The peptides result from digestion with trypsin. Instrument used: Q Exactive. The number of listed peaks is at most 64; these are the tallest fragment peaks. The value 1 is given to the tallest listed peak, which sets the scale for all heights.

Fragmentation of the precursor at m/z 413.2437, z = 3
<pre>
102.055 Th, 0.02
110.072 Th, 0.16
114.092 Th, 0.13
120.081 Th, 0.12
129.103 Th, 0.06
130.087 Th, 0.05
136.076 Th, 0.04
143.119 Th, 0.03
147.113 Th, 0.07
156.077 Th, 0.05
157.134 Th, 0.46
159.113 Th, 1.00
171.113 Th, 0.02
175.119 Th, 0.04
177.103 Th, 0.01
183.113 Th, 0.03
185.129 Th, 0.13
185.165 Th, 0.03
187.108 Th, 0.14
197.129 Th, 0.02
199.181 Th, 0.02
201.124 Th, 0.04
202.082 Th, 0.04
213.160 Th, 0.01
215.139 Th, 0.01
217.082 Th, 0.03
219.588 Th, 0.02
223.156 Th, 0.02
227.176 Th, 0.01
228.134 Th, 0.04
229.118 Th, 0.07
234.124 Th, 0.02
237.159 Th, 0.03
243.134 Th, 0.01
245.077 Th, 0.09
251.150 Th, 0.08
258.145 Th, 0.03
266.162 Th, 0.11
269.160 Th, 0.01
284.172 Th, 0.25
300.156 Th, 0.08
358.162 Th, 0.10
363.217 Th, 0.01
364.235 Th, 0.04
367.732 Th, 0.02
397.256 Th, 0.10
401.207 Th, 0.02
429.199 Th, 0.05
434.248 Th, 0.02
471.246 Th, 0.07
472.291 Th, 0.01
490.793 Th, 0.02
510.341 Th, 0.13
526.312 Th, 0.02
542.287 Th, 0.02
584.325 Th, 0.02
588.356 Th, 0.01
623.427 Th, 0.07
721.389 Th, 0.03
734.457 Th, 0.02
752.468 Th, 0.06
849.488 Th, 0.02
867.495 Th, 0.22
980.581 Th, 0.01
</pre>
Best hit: SVALDEILLHK, probability 99%
Mods: none | Share of listed intensity explained: 84% | Bonds covered: 9 of 10 | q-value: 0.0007
Assignments: y(1) = 147.113 | y(2) = 284.172 | y(3) = 397.256 | y(4) = 510.341 | y(5) = 623.427 | y(6) = 752.468 | y(7) = 867.495 | y(7) 2+ = 434.248 | y(8) = 980.581 | y(8) 2+ = 490.793 | y(9) 2+ = 526.312 | b(2) = 187.108 | b(3) = 258.145 | y(1)-H2O = 129.103 | y(1)-NH3 = 130.087 | y(2)-H2O = 266.162 | y(6)-H2O = 734.457 | y(6)-H2O 2+ = 367.732 | y(7)-H2O = 849.488 | a(2) = 159.113 | int VA-CO = 143.119 | int AL-CO = 157.134 | int VA = 171.113 | int AL = 185.129 | int IL-CO = 199.181 | int LD-CO = 201.124 | int EI-CO = 215.139 | int DE-CO = 217.082 | int LH-CO = 223.156 | int IL = 227.176 | int LD = 229.118 | int EI = 243.134 | int DE = 245.077 | int LH = 251.150 | int ALD = 300.156 | int LDE = 358.162 | int LLH = 364.235 | int ALDE = 429.199 | int LDEI = 471.246 | E immonium = 102.055 | H immonium = 110.072